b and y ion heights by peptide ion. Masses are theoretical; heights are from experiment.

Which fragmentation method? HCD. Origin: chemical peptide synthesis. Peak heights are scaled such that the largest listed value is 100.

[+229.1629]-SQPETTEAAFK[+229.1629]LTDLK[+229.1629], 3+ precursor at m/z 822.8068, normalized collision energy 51
317.20 ... 100% = b1; 376.28 ... 53% = y1; 445.26 ... 72% = b2; 489.36 ... 36% = y2; 542.31 ... 4% = b3
604.39 ... 7% = y3; 671.36 ... 21% = b4; 705.43 ... 7% = y4; 772.40 ... 8% = b5; 818.52 ... 6% = y5
873.45 ... 7% = b6; 1002.49 ... 9% = b7; 1073.53 ... 5% = b8; 1144.57 ... 3% = b9

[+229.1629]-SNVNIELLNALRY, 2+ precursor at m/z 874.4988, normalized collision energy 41
182.08 ... 2% = y1; 317.20 ... 48% = b1; 338.18 ... 14% = y2; 431.25 ... 82% = b2; 451.27 ... 10% = y3
522.30 ... 11% = y4; 530.31 ... 46% = b3; 636.35 ... 10% = y5; 644.36 ... 100% = b4; 749.43 ... 8% = y6
757.44 ... 40% = b5; 783.96 ... 4% = b12(2+); 862.51 ... 22% = y7; 886.48 ... 87% = b6; 991.56 ... 12% = y8
999.57 ... 31% = b7; 1104.64 ... 7% = y9; 1112.65 ... 8% = b8; 1218.68 ... 14% = y10; 1226.69 ... 4% = b9
1317.75 ... 7% = y11; 1410.82 ... 4% = b11; 1431.80 ... 8% = y12

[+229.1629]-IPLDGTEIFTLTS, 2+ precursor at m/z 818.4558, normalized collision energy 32
207.10 ... 13% = y2; 320.18 ... 2% = y3; 343.25 ... 33% = b1; 421.23 ... 1% = y4; 553.39 ... 8% = b3
568.30 ... 1% = y5; 668.42 ... 20% = b4; 725.44 ... 7% = b5; 826.49 ... 14% = b6; 955.53 ... 100% = b7
1068.61 ... 41% = b8; 1215.68 ... 13% = b9; 1316.73 ... 7% = b10

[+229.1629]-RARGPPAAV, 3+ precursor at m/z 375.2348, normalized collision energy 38
118.09 ... 74% = y1; 189.12 ... 28% = y2; 307.21 ... 15% = b3(2+); 335.72 ... 15% = b4(2+); 384.25 ... 11% = b5(2+)
386.27 ... 8% = b1; 432.77 ... 100% = b6(2+); 468.29 ... 85% = b7(2+)

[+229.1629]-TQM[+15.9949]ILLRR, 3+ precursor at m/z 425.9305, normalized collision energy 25
166.11 ... 4% = y2(2+); 175.12 ... 100% = y1; 222.66 ... 6% = y3(2+); 279.20 ... 17% = y4(2+); 331.22 ... 19% = b1
335.74 ... 12% = y5(2+); 409.26 ... 4% = y6(2+); 444.30 ... 44% = y3; 459.28 ... 79% = b2; 473.29 ... 6% = y7(2+)
551.34 ... 54% = b7(2+); 557.39 ... 44% = y4; 606.31 ... 62% = b3; 670.47 ... 10% = y5; 719.40 ... 25% = b4
832.48 ... 6% = b5; 945.56 ... 2% = y7

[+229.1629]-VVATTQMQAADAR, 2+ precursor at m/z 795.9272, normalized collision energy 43
175.12 ... 26% = y1; 246.16 ... 100% = y2; 329.24 ... 47% = b1; 361.18 ... 2% = y3; 428.31 ... 24% = b2
432.22 ... 1% = y4; 499.34 ... 16% = b3; 503.26 ... 3% = y5; 600.39 ... 10% = b4; 631.32 ... 2% = y6
701.44 ... 5% = b5; 762.36 ... 2% = y7; 829.50 ... 7% = b6; 890.41 ... 1% = y8; 960.54 ... 2% = b7
991.46 ... 1% = y9; 1092.51 ... 2% = y10; 1163.55 ... 3% = y11; 1262.62 ... 3% = y12